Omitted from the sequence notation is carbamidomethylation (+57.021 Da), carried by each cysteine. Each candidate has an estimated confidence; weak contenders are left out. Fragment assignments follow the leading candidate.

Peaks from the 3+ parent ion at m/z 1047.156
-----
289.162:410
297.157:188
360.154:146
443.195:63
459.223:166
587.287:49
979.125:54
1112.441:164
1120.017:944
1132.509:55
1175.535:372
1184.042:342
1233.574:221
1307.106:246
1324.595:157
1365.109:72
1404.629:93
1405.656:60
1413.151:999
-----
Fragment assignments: 289.162 (y2+) | 1112.441 (y8+) | 1324.595 (y10+) | 1120.017 (y18++) | 1184.042 (y19++) | 1233.574 (y20++) | 1307.106 (y21++) | 1413.151 (y23++) | 1175.535 (y19-NH3++) | 1404.629 (y23-NH3++) | 297.157 (b3-H2O+) | 360.154 (internal PDF) | 459.223 (internal PDFV)
Peptide: VSQPDFVQPYQRPASDVICQEYQDNR
Probability correct: 90%
Mods: only the fixed ones | Formula: C135H203N39O46S | Cleavages seen: 8 of 25 | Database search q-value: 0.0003 | Stretches of unproven order: V1-Q3, P4-D5, P9-D16, V17-I18, C19-D24, N25-R26

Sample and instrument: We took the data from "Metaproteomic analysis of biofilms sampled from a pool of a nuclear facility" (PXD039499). Bead-beating extraction, short SDS-PAGE band, reduction and alkylation, trypsin digestion; nanoLC on C18, 60 min gradient, Q Exactive HF data-dependent top20. Recorded for this sample: organism: biofilm bacterial community (Sphingomonas, Caulobacter, Acidovorax); material: biofilm scraped from pool wall; setting: storage pool for radioactive materials in a nuclear facility. Digestion protease: trypsin. Recorded on Q Exactive HF.